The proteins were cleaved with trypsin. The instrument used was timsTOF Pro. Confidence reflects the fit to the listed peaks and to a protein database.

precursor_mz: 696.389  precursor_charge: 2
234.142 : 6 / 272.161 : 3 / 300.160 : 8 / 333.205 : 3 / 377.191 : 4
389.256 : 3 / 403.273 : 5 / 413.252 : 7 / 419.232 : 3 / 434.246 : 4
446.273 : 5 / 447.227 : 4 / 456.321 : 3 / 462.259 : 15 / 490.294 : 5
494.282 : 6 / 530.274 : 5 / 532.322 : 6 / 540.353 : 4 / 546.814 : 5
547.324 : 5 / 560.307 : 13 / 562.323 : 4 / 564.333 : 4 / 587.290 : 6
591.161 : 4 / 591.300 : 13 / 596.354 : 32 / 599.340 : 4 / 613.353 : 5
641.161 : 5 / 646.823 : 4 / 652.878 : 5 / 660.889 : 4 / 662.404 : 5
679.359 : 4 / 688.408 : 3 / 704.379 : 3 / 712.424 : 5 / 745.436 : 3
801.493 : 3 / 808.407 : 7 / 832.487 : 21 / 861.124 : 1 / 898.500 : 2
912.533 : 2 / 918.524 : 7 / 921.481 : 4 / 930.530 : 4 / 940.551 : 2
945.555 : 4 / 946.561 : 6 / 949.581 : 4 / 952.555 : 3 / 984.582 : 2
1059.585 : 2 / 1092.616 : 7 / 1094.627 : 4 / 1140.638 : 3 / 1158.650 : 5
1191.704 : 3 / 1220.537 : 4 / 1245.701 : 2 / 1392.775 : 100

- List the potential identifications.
  AEVFLKLEEVSK
Confidence: secure, 99%

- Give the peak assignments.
  596.354: y10^2, 832.487: y7, 462.259: y4, 591.300: y5, 560.307: b5, 300.160: b3, 1092.616: y9, 234.142: y2, 546.814: y9^2, 1158.650: b10, 447.227: b4, 945.555: y8, 930.530: b8, 688.408: b6, 801.493: b7, 1191.704: y10, 419.232: a4, 272.161: a3, 389.256: int FLK, 704.379: y6, 1140.638: b10-H2O, 912.533: b8-H2O, 1059.585: b9

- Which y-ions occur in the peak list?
  y2, y4, y5, y6, y7, y8, y9 and y10.

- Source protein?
  Transcription termination/antitermination protein NusA (nusA, A0A1M5G7I2), residues 308 to 319.